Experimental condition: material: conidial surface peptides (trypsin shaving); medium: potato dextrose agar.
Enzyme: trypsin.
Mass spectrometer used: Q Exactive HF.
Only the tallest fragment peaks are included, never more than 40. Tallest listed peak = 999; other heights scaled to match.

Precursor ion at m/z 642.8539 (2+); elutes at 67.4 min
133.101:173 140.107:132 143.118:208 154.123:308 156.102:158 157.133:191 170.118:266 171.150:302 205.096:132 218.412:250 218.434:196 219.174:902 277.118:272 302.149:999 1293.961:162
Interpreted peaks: y1 +W at 205.096, y2 +P at 302.149, b2 +EF at 277.118
Likeliest peptide: EFVVGLGPIAPW - 0.80